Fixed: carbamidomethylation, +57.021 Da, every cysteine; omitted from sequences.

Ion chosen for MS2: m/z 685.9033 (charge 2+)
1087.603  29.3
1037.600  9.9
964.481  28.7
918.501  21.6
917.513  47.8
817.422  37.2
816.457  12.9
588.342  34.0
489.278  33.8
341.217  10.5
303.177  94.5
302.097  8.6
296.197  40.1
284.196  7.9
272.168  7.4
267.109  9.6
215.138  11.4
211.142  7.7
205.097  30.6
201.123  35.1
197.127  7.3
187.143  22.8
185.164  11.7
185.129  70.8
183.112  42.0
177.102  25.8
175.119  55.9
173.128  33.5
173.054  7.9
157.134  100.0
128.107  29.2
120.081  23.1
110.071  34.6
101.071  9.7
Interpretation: AIVGLTEVVGGSLR 99%
Modifications: none
Calculated monoisotopic mass: 1369.7929 Da
Error: -0.6 ppm
Share of listed intensity explained: 56%
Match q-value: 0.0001
Precursor neutral mass: 1369.792 Da
Labelled peaks: a2 = 157.134 | internal SL-CO = 173.128 | y1 = 175.119 | internal SL-H2O = 183.112 | b2 = 185.129 | internal LT-CO = 187.143 | internal LT-H2O = 197.127 | internal SL = 201.123 | internal LT = 215.138 | b3 = 284.196 | b4 = 341.217 | y5 = 489.278 | y6 = 588.342 | y8 = 816.457 | y9 = 917.513 | y11 = 1087.603

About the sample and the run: The sample was prepared from Microbacterium sp. LEw-1055. The sample: strain: Viu22. Peptides were generated by digestion with trypsin. The instrument in this experiment was Q Exactive HF.